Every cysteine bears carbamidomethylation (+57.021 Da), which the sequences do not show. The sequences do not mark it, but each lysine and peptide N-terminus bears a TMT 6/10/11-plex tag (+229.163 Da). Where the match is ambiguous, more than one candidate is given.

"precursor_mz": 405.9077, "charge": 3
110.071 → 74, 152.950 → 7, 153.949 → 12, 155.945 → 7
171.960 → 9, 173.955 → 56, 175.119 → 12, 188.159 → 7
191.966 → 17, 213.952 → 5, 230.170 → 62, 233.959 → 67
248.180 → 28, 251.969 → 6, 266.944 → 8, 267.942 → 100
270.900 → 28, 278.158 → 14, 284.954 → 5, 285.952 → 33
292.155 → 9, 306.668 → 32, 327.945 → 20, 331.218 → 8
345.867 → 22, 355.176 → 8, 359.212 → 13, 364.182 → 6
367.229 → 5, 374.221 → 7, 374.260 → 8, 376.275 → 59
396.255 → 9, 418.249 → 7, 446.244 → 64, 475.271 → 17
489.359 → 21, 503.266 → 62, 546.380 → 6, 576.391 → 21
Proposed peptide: ESGHSLK
ID confidence: 0.85
Next best: something else [0.15]
Mods: only the fixed ones | Molecular formula: C47[13C]8H92N12[15N]2O16 | Theoretical neutral mass: 1214.7025 Da | Bonds covered: 6 of 6 | Neutral mass: 1214.701 Da
Fragment matches: y1+ = 376.275 | y2+ = 489.359 | y3+ = 576.391 | b1+ = 359.212 | b2+ = 446.244 | b3+ = 503.266 | b5++ = 364.182 | b5-H2O++ = 355.176 | a1+ = 331.218 | a2+ = 418.249 | a3+ = 475.271 | imm(H) = 110.071 | cleaved tag = 230.170

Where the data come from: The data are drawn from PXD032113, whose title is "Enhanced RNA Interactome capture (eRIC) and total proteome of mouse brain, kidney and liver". Sampled organism(s): Mus musculus. Sample details: strain: C57BL/6J; genotype: wild type. Proteins were cut into peptides with trypsin. Mass spectrometer: Orbitrap Fusion Lumos.